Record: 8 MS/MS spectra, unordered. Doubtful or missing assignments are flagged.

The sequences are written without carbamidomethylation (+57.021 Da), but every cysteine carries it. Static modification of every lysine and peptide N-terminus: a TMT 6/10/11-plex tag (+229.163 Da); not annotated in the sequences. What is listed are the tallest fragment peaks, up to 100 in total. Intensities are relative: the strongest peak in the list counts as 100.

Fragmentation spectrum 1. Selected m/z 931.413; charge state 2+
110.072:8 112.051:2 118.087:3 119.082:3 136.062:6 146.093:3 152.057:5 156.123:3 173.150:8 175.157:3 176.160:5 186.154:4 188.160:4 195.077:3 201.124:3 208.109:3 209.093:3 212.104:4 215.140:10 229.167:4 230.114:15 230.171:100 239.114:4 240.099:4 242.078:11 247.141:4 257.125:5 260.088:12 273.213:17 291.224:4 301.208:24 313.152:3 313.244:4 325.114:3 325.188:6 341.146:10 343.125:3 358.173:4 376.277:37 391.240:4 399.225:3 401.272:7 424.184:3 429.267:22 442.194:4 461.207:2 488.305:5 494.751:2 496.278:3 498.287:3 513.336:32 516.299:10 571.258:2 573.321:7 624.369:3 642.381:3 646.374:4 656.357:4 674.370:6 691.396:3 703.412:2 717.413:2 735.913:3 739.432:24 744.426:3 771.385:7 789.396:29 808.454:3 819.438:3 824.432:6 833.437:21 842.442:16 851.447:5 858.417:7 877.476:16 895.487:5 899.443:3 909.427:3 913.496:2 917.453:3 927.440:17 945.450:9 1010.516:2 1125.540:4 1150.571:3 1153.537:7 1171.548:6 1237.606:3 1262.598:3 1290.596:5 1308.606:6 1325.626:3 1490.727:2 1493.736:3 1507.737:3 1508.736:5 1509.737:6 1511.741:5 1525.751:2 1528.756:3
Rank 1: AQSGTDS[Phospho]S[Phospho]PEHK - toss-up, 60%; or AQSGT[Phospho]DSS[Phospho]PEHK - long shot, 35%
Localization is not certain.
Fragment assignments (first sequence): 110.072: immonium H, 230.171: tag ion, 273.213: a1, 301.208: b1, 376.277: y1, 401.272: a2, 429.267: b2, 488.305: a3, 498.287: b3-H2O, 513.336: y2, 516.299: b3, 573.321: b4, 624.369: y3-H2O, 642.381: y3, 646.374: a5, 656.357: b5-H2O, 674.370: b5, 739.432: y4, 771.385: b6-H2O, 789.396: b6, 808.454: y5-H3PO4, 858.417: b7-H3PO4

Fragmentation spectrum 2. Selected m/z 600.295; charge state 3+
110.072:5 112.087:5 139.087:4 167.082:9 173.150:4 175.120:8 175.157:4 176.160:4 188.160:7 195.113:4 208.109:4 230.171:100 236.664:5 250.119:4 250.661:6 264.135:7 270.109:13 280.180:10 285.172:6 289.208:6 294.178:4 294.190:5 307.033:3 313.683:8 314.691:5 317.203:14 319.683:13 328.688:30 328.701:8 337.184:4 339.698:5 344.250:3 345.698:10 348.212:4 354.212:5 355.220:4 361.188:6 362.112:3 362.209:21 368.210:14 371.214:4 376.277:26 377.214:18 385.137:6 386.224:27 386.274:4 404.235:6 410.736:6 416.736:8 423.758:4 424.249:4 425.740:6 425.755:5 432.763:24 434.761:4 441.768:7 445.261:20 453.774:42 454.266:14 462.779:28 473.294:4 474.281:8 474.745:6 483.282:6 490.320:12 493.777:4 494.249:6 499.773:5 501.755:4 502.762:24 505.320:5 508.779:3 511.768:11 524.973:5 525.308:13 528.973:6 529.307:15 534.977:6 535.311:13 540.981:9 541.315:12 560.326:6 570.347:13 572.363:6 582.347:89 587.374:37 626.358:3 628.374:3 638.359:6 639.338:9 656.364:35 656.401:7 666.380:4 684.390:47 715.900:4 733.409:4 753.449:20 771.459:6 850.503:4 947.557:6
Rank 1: RNSS[Phospho]PPPS[Phospho]PNK - very likely, 85%; or RNS[Phospho]SPPPS[Phospho]PNK - long shot, 10%
Localization is not certain.
Elemental formula: C65[13C]8H123N19[15N]2O27P2 | Explained intensity: 29% | Bond coverage: 6 of 10 | Residues whose order the peaks leave open: S4-S8
Fragment assignments (first sequence): 112.087: immonium R-NH3, 230.171: tag ion, 250.661: b2++, 285.172: b3-H2O++, 294.178: b3++, 294.190: y3++, 328.688: b4-H3PO4++, 328.701: y4-H3PO4++, 362.112: int. S[Phospho]PP, 376.277: y1, 377.214: b5-H3PO4++, 386.274: b1, 425.740: b6-H3PO4++, 425.755: y6-H3PO4++, 473.294: y2-NH3, 490.320: y2, 570.347: y3-NH3, 587.374: y3, 656.364: b4-H3PO4, 656.401: y4-H3PO4

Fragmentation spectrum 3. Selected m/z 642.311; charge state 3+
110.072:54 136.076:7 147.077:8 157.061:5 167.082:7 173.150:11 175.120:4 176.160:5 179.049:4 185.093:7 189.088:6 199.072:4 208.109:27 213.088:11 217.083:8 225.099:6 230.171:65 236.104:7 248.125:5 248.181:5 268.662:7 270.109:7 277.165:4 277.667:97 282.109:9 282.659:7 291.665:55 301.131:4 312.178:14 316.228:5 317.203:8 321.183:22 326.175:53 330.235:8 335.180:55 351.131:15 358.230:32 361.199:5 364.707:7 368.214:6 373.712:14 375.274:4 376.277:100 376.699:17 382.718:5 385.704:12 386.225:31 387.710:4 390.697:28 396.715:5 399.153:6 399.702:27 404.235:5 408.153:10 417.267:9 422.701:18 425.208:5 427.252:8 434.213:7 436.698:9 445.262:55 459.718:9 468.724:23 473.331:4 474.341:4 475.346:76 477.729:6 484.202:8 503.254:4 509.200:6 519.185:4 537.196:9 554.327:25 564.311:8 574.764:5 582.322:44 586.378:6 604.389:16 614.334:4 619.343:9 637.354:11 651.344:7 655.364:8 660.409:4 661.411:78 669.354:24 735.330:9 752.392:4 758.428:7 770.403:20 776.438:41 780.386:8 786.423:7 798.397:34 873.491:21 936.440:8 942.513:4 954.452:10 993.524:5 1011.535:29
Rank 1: QSHSES[Phospho]SPDGEVK - likely, 70%; or QSHSESS[Phospho]PDGEVK - long shot, 30%
Localization is not certain.
Fragment assignments (first sequence): 110.072: immonium H, 167.082: int. SP-H2O, 185.093: int. SP, 189.088: int. SE-CO, 199.072: int. SE-H2O, 213.088: int. PD, 217.083: int. SE, 225.099: int. SH, 230.171: tag ion, 270.109: int. PDG, 282.659: b3-H2O++, 291.665: b3++, 326.175: b4-H2O++, 330.235: a1, 335.180: b4++, 358.230: b1, 376.277: y1, 390.697: b5-H2O++, 399.153: int. PDGE, 399.702: b5++, 417.267: a2, 427.252: b2-H2O, 434.213: b6-H3PO4++, 445.262: b2, 475.346: y2, 477.729: b7-H3PO4++, 554.327: a3, 564.311: b3-H2O, 582.322: b3, 586.378: y3-H2O, 604.389: y3, 651.344: b4-H2O, 661.411: y4, 669.354: b4, 758.428: y5-H2O, 770.403: a5, 776.438: y5, 780.386: b5-H2O, 798.397: b5, 873.491: y6, 942.513: y7-H2O, 954.452: b7-H3PO4

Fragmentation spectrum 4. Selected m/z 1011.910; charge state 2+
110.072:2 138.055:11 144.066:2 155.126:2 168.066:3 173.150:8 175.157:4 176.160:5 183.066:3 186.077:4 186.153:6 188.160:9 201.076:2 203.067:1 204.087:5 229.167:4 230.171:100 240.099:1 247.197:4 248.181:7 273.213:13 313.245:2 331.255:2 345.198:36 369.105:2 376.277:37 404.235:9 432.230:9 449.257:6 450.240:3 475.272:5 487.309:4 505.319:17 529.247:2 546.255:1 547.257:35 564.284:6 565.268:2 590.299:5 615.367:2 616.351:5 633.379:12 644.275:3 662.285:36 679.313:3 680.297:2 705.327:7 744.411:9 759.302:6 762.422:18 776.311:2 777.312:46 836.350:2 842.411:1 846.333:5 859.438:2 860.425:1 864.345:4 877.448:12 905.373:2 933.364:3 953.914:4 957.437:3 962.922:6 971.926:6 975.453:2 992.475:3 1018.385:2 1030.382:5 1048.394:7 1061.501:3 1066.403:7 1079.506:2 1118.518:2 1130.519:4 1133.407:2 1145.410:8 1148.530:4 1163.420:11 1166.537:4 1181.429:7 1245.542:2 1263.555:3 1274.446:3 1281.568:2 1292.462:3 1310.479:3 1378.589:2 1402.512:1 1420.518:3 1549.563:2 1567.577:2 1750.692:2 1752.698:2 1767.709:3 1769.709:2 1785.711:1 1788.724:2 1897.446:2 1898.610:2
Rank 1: DSDDDSS[Phospho]DDEQEK - likely, 65%; or DSDDDS[Phospho]SDDEQEK - long shot, 35%
Localization is not certain.
Fragment assignments (first sequence): 203.067: int. SD, 230.171: tag ion, 345.198: b1, 376.277: y1, 404.235: a2, 432.230: b2, 487.309: y2-H2O, 505.319: y2, 529.247: b3-H2O, 547.257: b3, 615.367: y3-H2O, 616.351: y3-NH3, 633.379: y3, 644.275: b4-H2O, 662.285: b4, 744.411: y4-H2O, 759.302: b5-H2O, 762.422: y4, 777.312: b5, 836.350: a6, 846.333: b6-H2O, 859.438: y5-H2O, 860.425: y5-NH3, 864.345: b6, 877.448: y5, 933.364: b7-H3PO4, 962.922: prec-H3PO4++, 975.453: y6-NH3, 992.475: y6, 1048.394: b8-H3PO4, 1061.501: y7-H3PO4, 1148.530: y8-H3PO4, 1163.420: b9-H3PO4, 1263.555: y9-H3PO4, 1292.462: b10-H3PO4, 1378.589: y10-H3PO4, 1420.518: b11-H3PO4, 1549.563: b12-H3PO4

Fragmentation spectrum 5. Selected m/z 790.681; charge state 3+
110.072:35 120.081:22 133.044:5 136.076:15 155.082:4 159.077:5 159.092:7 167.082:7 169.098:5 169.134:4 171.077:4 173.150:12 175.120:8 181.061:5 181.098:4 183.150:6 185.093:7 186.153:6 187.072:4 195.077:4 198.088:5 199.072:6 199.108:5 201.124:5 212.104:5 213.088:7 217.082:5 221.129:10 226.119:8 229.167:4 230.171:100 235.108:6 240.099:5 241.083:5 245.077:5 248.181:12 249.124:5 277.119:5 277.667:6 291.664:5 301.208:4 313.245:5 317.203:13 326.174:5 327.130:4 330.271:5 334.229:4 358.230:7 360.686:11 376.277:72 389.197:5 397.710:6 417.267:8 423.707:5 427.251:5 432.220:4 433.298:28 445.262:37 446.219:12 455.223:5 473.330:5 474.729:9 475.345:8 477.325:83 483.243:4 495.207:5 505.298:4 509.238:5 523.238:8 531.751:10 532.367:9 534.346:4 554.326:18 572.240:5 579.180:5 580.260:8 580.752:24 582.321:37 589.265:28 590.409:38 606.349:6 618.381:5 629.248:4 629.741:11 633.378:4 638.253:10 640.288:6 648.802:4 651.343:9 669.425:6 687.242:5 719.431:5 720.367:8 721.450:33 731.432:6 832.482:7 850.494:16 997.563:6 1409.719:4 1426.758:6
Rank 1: SQHS[Phospho]S[Phospho]GNGNDFEMITK - near certain, 99%
Elemental formula: C87[13C]8H152N24[15N]2O38P2S | Explained intensity: 53% | Bond coverage: 9 of 15 | Residues whose order the peaks leave open: S4-D10
Fragment assignments: 110.072: immonium H, 120.081: immonium F, 230.171: tag ion, 249.124: int. FE-CO, 277.119: int. FE, 291.664: b3++, 317.203: b1, 326.174: b4-H3PO4++, 376.277: y1, 417.267: a2, 427.251: b2-H2O, 445.262: b2, 477.325: y2, 495.207: b7-H3PO4++, 554.326: a3, 582.321: b3, 590.409: y3, 638.253: b10-H3PO4++, 651.343: b4-H3PO4, 687.242: b10++, 721.450: y4, 832.482: y5-H2O, 850.494: y5, 997.563: y6

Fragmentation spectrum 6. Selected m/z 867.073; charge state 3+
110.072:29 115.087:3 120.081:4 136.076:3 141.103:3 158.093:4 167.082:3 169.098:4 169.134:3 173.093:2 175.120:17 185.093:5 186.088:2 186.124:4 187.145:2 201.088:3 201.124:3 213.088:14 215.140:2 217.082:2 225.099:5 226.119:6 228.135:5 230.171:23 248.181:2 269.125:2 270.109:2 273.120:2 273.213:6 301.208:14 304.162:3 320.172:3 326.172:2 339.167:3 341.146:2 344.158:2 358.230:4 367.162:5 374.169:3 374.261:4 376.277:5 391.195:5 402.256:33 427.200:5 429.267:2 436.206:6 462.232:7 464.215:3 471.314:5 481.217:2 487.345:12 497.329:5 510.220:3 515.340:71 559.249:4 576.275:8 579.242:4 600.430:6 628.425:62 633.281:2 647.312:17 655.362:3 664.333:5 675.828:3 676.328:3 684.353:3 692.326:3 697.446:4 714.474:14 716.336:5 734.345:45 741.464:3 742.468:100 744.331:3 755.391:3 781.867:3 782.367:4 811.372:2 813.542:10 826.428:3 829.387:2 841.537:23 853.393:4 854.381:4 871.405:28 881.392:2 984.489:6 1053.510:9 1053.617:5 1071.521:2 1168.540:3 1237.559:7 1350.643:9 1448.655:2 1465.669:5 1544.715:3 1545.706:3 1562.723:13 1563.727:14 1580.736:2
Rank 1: ATLLNVPDLS[Phospho]DS[Phospho]IHSANASER - near certain, 99%
Elemental formula: C100[13C]4H174N29[15N]O43P2 | Explained intensity: 76% | Bond coverage: 16 of 20 | Residues whose order the peaks leave open: P7-D8, L9-S12
Fragment assignments: 110.072: immonium H, 158.093: y1-NH3, 175.120: y1, 185.093: int. PD-CO, 186.088: int. AN, 187.145: int. TL-CO, 213.088: int. PD, 215.140: int. TL, 217.082: int. SE, 225.099: int. HS, 228.135: int. LN, 230.171: tag ion, 273.120: int. SAN, 273.213: a1, 301.208: b1, 304.162: y2, 326.172: int. PDL, 344.158: int. SANA, 374.169: y3-NH3, 374.261: a2, 391.195: y3, 402.256: b2, 427.200: y8-H2O++, 436.206: y8++, 462.232: y4, 487.345: a3, 497.329: b3-H2O, 515.340: b3, 559.249: y5-NH3, 576.275: y5, 600.430: a4, 628.425: b4, 647.312: y6, 714.474: a5, 716.336: y7-H2O, 734.345: y7, 742.468: b5, 813.542: a6, 841.537: b6, 853.393: y8-H2O, 854.381: y8-NH3, 871.405: y8, 984.489: y9, 1053.510: y10-H3PO4, 1053.617: b8, 1168.540: y11-H3PO4

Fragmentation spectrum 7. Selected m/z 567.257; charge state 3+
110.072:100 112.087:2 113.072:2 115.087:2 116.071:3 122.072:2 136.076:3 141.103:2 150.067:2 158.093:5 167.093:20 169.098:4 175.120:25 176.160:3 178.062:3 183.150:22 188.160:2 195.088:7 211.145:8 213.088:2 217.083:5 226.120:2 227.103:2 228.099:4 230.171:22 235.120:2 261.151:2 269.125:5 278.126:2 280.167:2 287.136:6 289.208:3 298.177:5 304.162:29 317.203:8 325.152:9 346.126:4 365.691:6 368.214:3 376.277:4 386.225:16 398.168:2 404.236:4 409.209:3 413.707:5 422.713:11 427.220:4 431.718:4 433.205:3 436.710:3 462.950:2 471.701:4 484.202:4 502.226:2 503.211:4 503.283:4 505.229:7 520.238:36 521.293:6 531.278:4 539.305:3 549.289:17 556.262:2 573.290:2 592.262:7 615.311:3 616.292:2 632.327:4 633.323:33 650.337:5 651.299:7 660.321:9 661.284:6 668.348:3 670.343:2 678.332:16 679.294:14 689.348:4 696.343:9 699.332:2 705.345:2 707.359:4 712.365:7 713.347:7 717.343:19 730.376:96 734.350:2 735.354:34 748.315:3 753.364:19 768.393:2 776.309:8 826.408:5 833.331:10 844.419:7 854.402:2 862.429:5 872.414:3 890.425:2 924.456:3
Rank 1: SS[Phospho]YEGHPLSEER - very likely, 95%
Elemental formula: C66[13C]4H108N18[15N]O28P | Explained intensity: 70% | Bond coverage: 10 of 11 | Residues whose order the peaks leave open: Y3-E4
Fragment assignments: 110.072: immonium H, 112.087: immonium R-NH3, 136.076: immonium Y, 158.093: y1-NH3, 167.093: int. GH-CO, 175.120: y1, 183.150: int. PL-CO, 195.088: int. GH, 211.145: int. PL, 217.083: int. SE, 230.171: tag ion, 235.120: int. HP, 280.167: int. PLS-H2O, 287.136: y2-NH3, 289.208: a1, 298.177: int. PLS, 304.162: y2, 317.203: b1, 346.126: int. SEE, 365.691: y6++, 386.225: b2-H3PO4, 427.220: int. PLSE, 433.205: y3, 436.710: b6-H3PO4++, 484.202: b2, 502.226: y4-H2O, 503.211: y4-NH3, 520.238: y4, 549.289: b3-H3PO4, 556.262: int. PLSEE, 615.311: y5-H2O, 616.292: y5-NH3, 633.323: y5, 678.332: b4-H3PO4, 712.365: y6-H2O, 713.347: y6-NH3, 730.376: y6, 735.354: b5-H3PO4, 748.315: a4, 776.309: b4, 833.331: b5, 872.414: b6-H3PO4, 924.456: y8

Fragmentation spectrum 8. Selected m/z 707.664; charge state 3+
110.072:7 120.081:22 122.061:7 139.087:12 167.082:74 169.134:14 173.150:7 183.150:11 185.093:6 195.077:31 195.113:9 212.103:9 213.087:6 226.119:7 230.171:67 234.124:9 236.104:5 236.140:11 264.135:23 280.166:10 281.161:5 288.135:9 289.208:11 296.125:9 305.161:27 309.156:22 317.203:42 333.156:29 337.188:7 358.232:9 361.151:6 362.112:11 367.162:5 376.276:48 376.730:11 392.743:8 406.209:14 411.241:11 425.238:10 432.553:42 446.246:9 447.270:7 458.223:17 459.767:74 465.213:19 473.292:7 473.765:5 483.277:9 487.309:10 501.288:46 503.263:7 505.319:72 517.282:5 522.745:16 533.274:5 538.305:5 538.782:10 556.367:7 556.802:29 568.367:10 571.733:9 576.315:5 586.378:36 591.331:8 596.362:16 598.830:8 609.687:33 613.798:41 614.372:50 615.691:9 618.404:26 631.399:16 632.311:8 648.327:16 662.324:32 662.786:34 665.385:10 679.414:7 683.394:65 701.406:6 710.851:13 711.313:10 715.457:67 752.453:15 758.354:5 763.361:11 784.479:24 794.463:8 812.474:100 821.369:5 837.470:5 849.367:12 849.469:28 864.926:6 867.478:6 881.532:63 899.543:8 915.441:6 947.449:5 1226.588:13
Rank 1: SPSLS[Phospho]PS[Phospho]PPS[Phospho]PIEK - near certain, 99%
Elemental formula: C79[13C]8H146N17[15N]2O35P3 | Explained intensity: 38% | Bond coverage: 8 of 13 | Residues whose order the peaks leave open: P2-S3, S5-S7, P8-S10
Fragment assignments: 230.171: tag ion, 289.208: a1, 317.203: b1, 358.232: y4++, 362.112: int. PS[Phospho]P, 376.276: y1, 392.743: y5-H3PO4++, 473.292: a3, 483.277: b3-H2O, 487.309: y2-H2O, 501.288: b3, 505.319: y2, 538.782: y7++, 586.378: a4, 596.362: b4-H2O, 614.372: b4, 618.404: y3, 683.394: b5-H3PO4, 715.457: y4, 763.361: b5-H2O, 784.479: y5-H3PO4, 881.532: y6-H3PO4, 947.449: b7-H3PO4

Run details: organism=Mus musculus.